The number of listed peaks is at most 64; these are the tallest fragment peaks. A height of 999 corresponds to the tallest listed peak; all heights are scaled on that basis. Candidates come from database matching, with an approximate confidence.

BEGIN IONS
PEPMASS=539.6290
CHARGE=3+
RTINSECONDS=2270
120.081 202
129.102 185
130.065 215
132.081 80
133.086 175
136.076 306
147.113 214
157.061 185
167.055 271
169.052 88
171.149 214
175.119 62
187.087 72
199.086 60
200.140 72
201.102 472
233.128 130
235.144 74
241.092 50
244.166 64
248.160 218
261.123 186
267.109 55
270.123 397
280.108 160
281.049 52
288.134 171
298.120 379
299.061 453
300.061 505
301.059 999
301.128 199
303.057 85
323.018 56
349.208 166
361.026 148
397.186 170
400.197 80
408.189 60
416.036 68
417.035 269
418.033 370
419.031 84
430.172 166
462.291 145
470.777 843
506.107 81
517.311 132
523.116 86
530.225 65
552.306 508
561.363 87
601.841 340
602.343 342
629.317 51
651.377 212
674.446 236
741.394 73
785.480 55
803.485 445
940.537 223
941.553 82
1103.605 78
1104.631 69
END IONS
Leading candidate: EWVVYHELVLTTK (confidence 99%)
Molecular formula: C77H117N17O21
Monoisotopic mass: 1615.8610 Da
Explained intensity: 43%
Protein match: ATP-dependent RNA helicase DHX8 (DHX8, Q14562)
Location: 1147-1159
Organism: Homo sapiens
Peak identities: y_8++ = 470.777 | y_9++ = 552.306 | y_7 = 803.485 | b_2-H2O = 298.120 | y_10++ iso1 = 602.343 | y_10++ = 601.841 | imm(Y) = 136.076 | y_6 = 674.446 | y_8 = 940.537 | y_2 = 248.160 | y_1 = 147.113 | y_11++ = 651.377 | y_1-H2O = 129.102 | a_2 = 288.134 | b_3-H2O = 397.186 | y_3 = 349.208 | internal YHE = 430.172 | y_4 = 462.291 | y_5 = 561.363 | internal VYH = 400.197 | y_9 = 1103.605 | y_7-H2O = 785.480

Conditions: The biological source of the sample is Homo sapiens. Experimental condition: run type: fraction series; strain: Hep3B; material: cells; health: hepatocellular carcinoma; method: Q Exactive, data-dependent LC-MS/MS; fraction: fraction 10. Fragmentation method: HCD.